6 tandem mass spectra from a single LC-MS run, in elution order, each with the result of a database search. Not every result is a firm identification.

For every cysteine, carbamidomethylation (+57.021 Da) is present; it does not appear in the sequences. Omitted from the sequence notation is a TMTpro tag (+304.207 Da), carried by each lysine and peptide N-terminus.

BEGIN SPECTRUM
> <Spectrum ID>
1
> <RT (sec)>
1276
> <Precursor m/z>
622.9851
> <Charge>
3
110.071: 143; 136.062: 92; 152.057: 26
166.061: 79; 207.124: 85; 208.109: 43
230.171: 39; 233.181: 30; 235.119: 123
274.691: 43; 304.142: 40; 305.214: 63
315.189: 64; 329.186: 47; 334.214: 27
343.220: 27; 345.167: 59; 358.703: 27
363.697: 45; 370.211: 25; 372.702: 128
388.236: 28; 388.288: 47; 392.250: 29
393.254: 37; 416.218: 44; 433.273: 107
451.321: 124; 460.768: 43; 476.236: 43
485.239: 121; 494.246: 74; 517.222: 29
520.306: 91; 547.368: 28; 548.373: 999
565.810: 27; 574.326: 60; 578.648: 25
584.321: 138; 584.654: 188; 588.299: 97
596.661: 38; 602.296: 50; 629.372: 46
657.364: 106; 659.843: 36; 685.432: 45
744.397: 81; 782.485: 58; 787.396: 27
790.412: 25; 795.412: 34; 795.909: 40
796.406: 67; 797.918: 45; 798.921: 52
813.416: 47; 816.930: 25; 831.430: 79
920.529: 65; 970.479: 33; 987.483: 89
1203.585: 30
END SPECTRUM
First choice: QSHSSSS(+79.97)PHPK, 90% / QSHSSS(+79.97)SPHPK, 10%
These differ only in where the modification sits.
PTMs: phosphorylation on S7; Theoretical neutral mass: 1865.9282 Da; From protein: Serine/arginine repetitive matrix protein 2 (SRRM2, Q9UQ35); Protein positions: 833-843
Ion assignments for the first candidate:
mz,ion
110.071,Imm-H
207.124,internal PH-28
235.119,internal PH
274.691,y2^2
305.214,whole tag
329.186,b3^2
343.220,y3^2
363.697,b4-18^2
372.702,b4^2
416.218,b5^2
433.273,b1
451.321,y1
494.246,b7-98^2
520.306,b2
548.373,y2
629.372,a3
657.364,b3
685.432,y3
744.397,b4
782.485,y4
813.416,b5-18
831.430,b5
987.483,b7-98

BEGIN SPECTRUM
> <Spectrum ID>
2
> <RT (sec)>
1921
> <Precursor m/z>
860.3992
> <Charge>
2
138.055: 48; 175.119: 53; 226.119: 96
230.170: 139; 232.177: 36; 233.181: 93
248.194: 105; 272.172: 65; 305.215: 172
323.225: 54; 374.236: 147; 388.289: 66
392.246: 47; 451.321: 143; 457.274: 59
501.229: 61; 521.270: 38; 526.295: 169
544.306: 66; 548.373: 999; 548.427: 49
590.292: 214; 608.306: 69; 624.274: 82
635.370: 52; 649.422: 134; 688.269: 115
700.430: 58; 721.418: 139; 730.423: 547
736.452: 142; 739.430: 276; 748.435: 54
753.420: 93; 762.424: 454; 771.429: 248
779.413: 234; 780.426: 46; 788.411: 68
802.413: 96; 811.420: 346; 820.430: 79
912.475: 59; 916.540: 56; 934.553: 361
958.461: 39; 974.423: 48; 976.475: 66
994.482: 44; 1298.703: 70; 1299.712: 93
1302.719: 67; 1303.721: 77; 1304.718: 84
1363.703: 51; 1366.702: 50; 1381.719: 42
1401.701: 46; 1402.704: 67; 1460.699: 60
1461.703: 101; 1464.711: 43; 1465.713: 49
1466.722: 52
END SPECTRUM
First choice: S(+79.97)M(+15.99)S(+79.97)PTSTPK, 95%
PTMs: phosphorylation on S1, oxidation on M2 and phosphorylation on S3; Theoretical neutral mass: 1718.7849 Da; From protein: Pre-mRNA cleavage complex 2 protein Pcf11 (PCF11, O94913); Protein positions: 509-517
Ion assignments:
mz,ion
305.215,whole tag
451.321,y1
521.270,b2-98
548.373,y2
649.422,y3
688.269,b3-98
736.452,y4
916.540,y6-18
934.553,y6

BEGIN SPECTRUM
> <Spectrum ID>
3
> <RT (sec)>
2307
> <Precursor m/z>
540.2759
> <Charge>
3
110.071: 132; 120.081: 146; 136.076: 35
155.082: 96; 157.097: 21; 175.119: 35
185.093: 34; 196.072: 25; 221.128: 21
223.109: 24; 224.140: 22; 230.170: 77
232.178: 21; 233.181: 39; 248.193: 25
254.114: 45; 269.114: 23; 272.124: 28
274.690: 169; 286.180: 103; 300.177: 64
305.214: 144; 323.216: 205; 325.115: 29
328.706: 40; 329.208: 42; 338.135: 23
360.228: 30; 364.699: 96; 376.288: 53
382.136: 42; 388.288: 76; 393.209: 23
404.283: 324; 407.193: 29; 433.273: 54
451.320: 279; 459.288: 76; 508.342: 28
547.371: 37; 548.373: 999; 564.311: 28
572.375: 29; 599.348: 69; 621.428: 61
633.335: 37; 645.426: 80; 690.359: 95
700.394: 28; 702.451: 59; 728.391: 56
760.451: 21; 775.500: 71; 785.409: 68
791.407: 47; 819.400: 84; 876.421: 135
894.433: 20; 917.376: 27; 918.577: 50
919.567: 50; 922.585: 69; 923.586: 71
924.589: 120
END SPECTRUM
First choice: VCS(+79.97)GEGPPK, 99%
PTMs: phosphorylation on S3; Theoretical neutral mass: 1617.8083 Da
Ion assignments:
mz,ion
155.082,internal GP
274.690,y2^2
305.214,whole tag
323.216,y3^2
376.288,a1
404.283,b1
451.320,y1
548.373,y2
564.311,b2
633.335,b3-98
645.426,y3
690.359,b4-98
702.451,y4
819.400,b5-98
876.421,b6-98
917.376,b5

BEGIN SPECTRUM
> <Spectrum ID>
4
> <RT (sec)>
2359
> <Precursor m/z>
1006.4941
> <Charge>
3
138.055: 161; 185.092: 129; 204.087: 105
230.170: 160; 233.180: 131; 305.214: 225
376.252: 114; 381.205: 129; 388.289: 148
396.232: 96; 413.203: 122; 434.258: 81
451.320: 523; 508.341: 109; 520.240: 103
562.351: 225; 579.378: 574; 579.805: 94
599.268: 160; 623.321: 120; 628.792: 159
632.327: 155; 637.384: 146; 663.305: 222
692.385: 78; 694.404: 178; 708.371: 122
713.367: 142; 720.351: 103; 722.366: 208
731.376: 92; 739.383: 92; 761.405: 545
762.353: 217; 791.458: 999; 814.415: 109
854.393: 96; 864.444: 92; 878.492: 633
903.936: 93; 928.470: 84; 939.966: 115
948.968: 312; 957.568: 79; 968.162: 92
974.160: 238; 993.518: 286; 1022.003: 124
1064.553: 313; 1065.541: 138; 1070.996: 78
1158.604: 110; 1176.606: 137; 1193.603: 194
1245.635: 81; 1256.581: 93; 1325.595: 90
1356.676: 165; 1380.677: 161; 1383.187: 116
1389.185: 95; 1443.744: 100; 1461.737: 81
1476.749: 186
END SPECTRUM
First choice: ACRS(+79.97)PTAQSPTPSVEADSPDQK, 98%
PTMs: phosphorylation on S4; Theoretical neutral mass: 3016.4458 Da; From protein: GRAM domain-containing protein 2B (GRAMD2B, Q96HH9); Protein positions: 41-62
Ion assignments:
mz,ion
185.092,internal SP
305.214,whole tag
376.252,b1
381.205,b4-98^2
396.232,y4^2
413.203,internal PSVE
451.320,y1
520.240,b6-18^2
562.351,y2-17
579.378,y2
579.805,b8-98^2
599.268,internal PSVEAD
623.321,b9-98^2
628.792,b8^2
663.305,b9-18^2
692.385,b3
694.404,y3
722.366,b11-98^2
761.405,b4-98
762.353,b11-18^2
791.458,y4
814.415,b13-98^2
854.393,b13-18^2
878.492,y5
903.936,b14-18^2
928.470,b15-98^2
993.518,y6
1064.553,y7
1158.604,b8-98
1193.603,y8
1245.635,b9-98
1256.581,b8
1325.595,b9-18
1443.744,b11-98
1476.749,y11

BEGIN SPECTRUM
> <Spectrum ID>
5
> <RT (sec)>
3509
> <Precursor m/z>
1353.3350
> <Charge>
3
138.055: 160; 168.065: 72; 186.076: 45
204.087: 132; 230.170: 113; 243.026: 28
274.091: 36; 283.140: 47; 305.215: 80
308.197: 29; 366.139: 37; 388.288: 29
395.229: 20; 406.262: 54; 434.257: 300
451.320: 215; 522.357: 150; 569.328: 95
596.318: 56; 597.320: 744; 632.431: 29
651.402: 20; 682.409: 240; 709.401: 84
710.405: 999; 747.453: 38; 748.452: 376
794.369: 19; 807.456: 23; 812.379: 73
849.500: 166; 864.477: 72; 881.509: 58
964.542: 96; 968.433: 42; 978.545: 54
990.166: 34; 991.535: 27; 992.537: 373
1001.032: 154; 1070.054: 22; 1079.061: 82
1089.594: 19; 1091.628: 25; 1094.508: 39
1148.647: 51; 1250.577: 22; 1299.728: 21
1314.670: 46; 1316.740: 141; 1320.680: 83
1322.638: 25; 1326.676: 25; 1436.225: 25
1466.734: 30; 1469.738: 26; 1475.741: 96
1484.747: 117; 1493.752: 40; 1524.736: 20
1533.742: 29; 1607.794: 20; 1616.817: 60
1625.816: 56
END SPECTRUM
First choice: EYIPGQPPLSQSSDSS(+79.97)PTRNSEPAGLETPEAK, 75% / EYIPGQPPLSQSSDS(+79.97)SPTRNSEPAGLETPEAK, 15%
These differ only in where the modification sits.
From protein: Bifunctional glutamate/proline--tRNA ligase (EPRS1, P07814); Protein positions: 871-902
Ion assignments for the first candidate:
mz,ion
283.140,internal PGQ
305.215,whole tag
308.197,internal PPL
395.229,internal PPLS
406.262,a1
434.257,b1
451.320,y1
522.357,y2
569.328,a2
597.320,b2
651.402,y3
682.409,a3
710.405,b3
748.452,y4
807.456,b4
849.500,y5
864.477,b5
964.542,a6
978.545,y6
992.537,b6
1001.032,y16^2
1079.061,y18-98^2
1089.594,b7
1091.628,y7
1148.647,y8
1299.728,b9
1316.740,y10
1320.680,parent-98^3
1322.638,b22-98^2
1436.225,y25-98^2
1484.747,y26-98^2
1524.736,y26-18^2
1533.742,y26^2
1625.816,y29-98^2

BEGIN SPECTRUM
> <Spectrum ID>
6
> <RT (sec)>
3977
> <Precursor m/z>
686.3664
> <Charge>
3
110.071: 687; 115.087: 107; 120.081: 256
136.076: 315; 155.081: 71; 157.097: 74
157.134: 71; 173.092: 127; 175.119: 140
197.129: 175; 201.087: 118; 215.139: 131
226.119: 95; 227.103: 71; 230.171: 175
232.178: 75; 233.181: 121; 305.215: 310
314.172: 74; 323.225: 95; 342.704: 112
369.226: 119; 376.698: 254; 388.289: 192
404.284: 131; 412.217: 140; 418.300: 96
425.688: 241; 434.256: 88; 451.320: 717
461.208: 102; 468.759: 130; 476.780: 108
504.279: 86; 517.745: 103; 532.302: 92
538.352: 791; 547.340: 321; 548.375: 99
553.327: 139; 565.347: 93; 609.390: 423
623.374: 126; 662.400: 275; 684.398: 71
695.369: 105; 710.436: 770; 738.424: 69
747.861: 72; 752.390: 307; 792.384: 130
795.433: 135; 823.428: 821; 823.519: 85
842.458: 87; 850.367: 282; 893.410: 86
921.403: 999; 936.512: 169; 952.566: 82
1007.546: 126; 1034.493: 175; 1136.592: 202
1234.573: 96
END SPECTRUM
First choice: TGS(+79.97)YGALAEITASK, 55% / T(+79.97)GSYGALAEITASK, 45%
These differ only in where the modification sits.
From protein: Protein phosphatase 1 regulatory subunit 12A (PPP1R12A, O14974); Protein positions: 443-456
Ion assignments for the first candidate:
mz,ion
136.076,Imm-Y
155.081,internal TA-18
173.092,internal TA
197.129,internal IT-18
201.087,internal AE
215.139,internal IT
305.215,whole tag
314.172,internal LAE
451.320,y1
476.780,y6^2
532.302,b3-98
538.352,y2
609.390,y3
695.369,b4-98
710.436,y4
752.390,b5-98
823.428,b6-98
823.519,y5
850.367,b5
893.410,a6
921.403,b6
936.512,b7-98
952.566,y6
1007.546,b8-98
1034.493,b7
1136.592,b9-98
1234.573,b9

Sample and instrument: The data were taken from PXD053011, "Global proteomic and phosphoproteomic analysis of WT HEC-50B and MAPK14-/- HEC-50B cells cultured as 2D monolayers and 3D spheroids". The sample comes from Homo sapiens. Sample conditions: strain: HEC-50B; material: cells; time: 12 days culture; extract: phosphopeptides (Fe-NTA enrichment); mixed conditions: wild type and MAPK14 knockout, 2D monolayer and 3D spheroid; fraction: 2. Proteolysis was carried out with trypsin. Peptides were fragmented with HCD and the spectra were recorded on Orbitrap Exploris 480.